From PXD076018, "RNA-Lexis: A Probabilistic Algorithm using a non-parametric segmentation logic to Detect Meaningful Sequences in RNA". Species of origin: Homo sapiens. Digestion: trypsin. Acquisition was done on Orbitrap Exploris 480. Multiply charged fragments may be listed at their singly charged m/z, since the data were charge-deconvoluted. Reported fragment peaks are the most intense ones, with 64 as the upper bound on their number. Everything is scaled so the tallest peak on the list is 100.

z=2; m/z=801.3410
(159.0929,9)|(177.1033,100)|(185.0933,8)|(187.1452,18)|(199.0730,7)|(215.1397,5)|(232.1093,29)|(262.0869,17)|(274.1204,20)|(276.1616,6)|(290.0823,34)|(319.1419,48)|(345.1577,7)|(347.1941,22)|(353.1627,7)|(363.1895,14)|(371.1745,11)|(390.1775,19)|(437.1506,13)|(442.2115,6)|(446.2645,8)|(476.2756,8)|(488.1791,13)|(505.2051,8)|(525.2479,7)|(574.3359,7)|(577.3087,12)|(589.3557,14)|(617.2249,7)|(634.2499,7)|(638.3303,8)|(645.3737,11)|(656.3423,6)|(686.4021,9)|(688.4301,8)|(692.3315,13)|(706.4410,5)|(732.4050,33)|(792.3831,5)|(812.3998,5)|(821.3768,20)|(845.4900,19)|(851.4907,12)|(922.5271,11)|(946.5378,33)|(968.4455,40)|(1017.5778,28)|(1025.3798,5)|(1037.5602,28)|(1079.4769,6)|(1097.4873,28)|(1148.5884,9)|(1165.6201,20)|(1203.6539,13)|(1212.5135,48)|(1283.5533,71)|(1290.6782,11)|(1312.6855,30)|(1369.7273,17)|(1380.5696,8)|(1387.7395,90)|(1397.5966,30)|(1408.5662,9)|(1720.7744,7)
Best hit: [+57.0215]-FNADEFEDMVAEK
Estimated confidence: 80%
Neutral mass: 1600.667 Da
Labelled peaks: a1 (177.1033), b2 (319.1419), y3 (347.1941), b3 (390.1775), y4 (446.2645), b4-NH3 (488.1791), b4 (505.2051), y5 (577.3087), b5-NH3 (617.2249), b5 (634.2499), y6 (692.3315), y7 (821.3768), y8 (968.4455), y9-H2O (1079.4769), y9 (1097.4873), y10 (1212.5135), y11 (1283.5533), y12-NH3 (1380.5696), y12 (1397.5966)